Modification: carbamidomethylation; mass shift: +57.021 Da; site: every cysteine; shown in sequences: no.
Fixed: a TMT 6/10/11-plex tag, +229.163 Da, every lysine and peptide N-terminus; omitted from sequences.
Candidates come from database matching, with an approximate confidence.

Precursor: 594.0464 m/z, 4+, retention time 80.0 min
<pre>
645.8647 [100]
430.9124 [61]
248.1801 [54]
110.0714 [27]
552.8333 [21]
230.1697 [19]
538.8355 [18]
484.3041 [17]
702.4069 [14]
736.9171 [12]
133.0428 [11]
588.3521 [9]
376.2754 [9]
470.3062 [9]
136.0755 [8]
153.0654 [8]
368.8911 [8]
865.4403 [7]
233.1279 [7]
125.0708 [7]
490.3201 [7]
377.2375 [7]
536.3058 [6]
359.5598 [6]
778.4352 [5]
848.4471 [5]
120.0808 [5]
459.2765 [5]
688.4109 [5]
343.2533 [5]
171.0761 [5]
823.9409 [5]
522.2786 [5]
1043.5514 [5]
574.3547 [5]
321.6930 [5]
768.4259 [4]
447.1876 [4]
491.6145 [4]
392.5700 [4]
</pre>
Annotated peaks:
y1 376.28
y2 536.31
y5 848.45
b1 377.24
b2 490.32
b6 865.44
imm. F 120.08
imm. C(cam) 133.04
imm. Y 136.08
whole tag 230.17
Assignment: FLCTGGVDPYADPNTCK
Confidence in the match: probable
Lower-ranked matches: -
Molecular formula: C98[13C]8H163N23[15N]2O32S2
Error: +0.8 ppm
Share of listed intensity explained: 16%
Backbone bonds with an ion: 6 of 16
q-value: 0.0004
Protein match: Complement factor B (CFB, P81187)
Measured neutral mass: 2372.156 Da
Order not fixed by the main ion series: C3-G6, V7-D12, P13-T15

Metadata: The sample originates from Bos taurus. The sample: strain: Holstein; material: blood plasma. The digest was prepared with trypsin. Source instrument: Q Exactive Plus.